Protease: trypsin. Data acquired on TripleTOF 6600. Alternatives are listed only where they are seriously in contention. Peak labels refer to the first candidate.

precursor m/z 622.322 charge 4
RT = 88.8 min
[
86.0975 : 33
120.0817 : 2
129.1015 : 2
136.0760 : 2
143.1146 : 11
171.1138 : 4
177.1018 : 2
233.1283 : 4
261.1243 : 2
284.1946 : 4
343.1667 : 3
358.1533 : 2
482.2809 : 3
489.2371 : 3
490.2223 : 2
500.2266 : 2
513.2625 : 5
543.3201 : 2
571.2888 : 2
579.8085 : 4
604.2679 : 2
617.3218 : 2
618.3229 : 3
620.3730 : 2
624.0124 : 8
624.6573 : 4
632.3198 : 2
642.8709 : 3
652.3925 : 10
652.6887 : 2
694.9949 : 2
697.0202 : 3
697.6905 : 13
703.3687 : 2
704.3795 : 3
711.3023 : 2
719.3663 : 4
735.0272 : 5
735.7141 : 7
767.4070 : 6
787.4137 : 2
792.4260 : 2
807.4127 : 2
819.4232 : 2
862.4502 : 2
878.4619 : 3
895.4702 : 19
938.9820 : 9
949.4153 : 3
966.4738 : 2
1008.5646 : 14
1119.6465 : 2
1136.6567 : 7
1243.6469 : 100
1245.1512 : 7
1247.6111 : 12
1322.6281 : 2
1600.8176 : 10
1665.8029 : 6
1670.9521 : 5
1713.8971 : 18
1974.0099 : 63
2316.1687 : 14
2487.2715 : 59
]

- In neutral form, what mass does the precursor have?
  Evaluating 4 × (m/z − 1.00728) gives 2485.259 Da.

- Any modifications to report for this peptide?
  Nope.

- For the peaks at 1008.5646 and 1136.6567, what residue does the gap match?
  With a residue mass of 128.0950, lysine (K) matches the gap of 128.0921.

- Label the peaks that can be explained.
  482.2809: y4
652.3925: y6 +GL
767.4070: y7 +D
895.4702: y8 +Q
1008.5646: y9 +I
1136.6567: y10 +K
1600.8176: y14
1713.8971: y15 +L
938.9820: y16++ +Y
1974.0099: y17 +P
697.0202: y18+++ +D
735.0272: y19+++ +N
2316.1687: y20 +I
171.1138: b2 +GL
284.1946: b3 +I
513.2625: b5 +ND
233.1283: y4-NH3++
878.4619: y8-NH3
1119.6465: y10-NH3
787.4137: b14-H2O++
1243.6469: precursor++
261.1243: internal PY
489.2371: internal DPYL
86.0975: immonium L/I
120.0817: immonium F
136.0760: immonium Y

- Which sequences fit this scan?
  GLINDPYLDDSFKIQDGLHIGR (prob. 99%)

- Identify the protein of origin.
  Phospho-2-dehydro-3-deoxyheptonate aldolase (aroF_2, A0A5E6YR91), residues 132 to 153; number of other genes with the same peptide: 22.